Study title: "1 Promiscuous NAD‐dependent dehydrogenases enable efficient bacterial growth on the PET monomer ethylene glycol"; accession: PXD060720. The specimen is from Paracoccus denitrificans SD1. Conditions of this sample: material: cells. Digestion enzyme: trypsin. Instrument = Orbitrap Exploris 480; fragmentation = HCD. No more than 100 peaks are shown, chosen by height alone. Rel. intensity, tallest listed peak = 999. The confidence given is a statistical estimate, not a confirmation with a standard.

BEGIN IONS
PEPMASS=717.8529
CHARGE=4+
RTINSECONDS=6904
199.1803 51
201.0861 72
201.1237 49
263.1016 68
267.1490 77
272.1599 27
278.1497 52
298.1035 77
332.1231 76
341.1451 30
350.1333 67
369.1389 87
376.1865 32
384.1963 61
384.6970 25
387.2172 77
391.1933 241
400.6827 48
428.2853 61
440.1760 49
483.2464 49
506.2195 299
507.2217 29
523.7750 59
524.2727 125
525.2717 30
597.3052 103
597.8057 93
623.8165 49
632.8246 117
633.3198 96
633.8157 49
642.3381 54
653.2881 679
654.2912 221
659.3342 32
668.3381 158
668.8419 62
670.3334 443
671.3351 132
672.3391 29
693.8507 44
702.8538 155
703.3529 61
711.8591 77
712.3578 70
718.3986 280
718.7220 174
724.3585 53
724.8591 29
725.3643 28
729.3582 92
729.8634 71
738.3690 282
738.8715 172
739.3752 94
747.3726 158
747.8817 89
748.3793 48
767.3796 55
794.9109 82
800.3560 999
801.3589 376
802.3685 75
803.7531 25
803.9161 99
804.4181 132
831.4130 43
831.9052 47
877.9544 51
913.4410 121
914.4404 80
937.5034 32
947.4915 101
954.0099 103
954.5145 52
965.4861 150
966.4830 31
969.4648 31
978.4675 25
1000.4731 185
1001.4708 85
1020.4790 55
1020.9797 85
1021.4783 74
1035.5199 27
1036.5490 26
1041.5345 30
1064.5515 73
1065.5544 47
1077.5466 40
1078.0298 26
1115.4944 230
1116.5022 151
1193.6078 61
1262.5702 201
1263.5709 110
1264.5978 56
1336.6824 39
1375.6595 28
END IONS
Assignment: VMRPGEPPTVEAASALFDSLFFDSER
Posterior probability: 99%
Elemental formula: C128H194N32O41S
Mass error: +0.9 ppm
Explained intensity: 77%
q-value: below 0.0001
Protein match: DNA-directed RNA polymerase subunit beta (rpoB, A1B015)
Position in protein: 393-418
Species: Paracoccus denitrificans
Neutral mass: 2867.382 Da
Order not fixed by the main ion series: V1-R3, P4-E6, P8-T9, S24-R26
Ion assignments: 391.1933 y(3), 506.2195 y(4), 653.2881 y(5), 800.3560 y(6), 400.6827 y(6)^2, 913.4410 y(7), 1000.4731 y(8), 1115.4944 y(9), 1262.5702 y(10), 1375.6595 y(11), 387.2172 b(3), 670.3334 b(6), 767.3796 b(7), 384.1963 b(7)^2, 965.4861 b(9), 483.2464 b(9)^2, 1064.5515 b(10), 1193.6078 b(11), 597.3052 b(11)^2, 632.8246 b(12)^2, 668.3381 b(13)^2, 711.8591 b(14)^2, 747.3726 b(15)^2, 803.9161 b(16)^2, 523.7750 b(10)-H2O^2, 623.8165 b(12)-H2O^2, 659.3342 b(13)-H2O^2, 702.8538 b(14)-H2O^2, 738.3690 b(15)-H2O^2, 794.9109 b(16)-H2O^2, 969.4648 b(19)-H2O^2, 642.3381 a(6), 201.0861 internal-EA, 201.1237 internal-TV, 263.1016 internal-FD, 272.1599 internal-SAL, 332.1231 internal-FDS-H2O, 350.1333 internal-FDS, 376.1865 internal-LFD, 524.2727 internal-PPTVE, 384.6970 b(7)^2 M+1, 507.2217 y(4) M+1, 525.2717 internal-PPTVE M+1, 597.8057 b(11)^2 M+1, 654.2912 y(5) M+1, 668.8419 b(13)^2 M+1, 671.3351 b(6) M+1, 672.3391 b(6) M+2, 703.3529 b(14)-H2O^2 M+1, 712.3578 b(14)^2 M+1, 738.8715 b(15)-H2O^2 M+1, 739.3752 b(15)-H2O^2 M+2, 801.3589 y(6) M+1, 802.3685 y(6) M+2, 804.4181 b(16)^2 M+1, 914.4404 y(7) M+1, 966.4830 b(9) M+1, 1001.4708 y(8) M+1, 1065.5544 b(10) M+1, 1116.5022 y(9) M+1, 1263.5709 y(10) M+1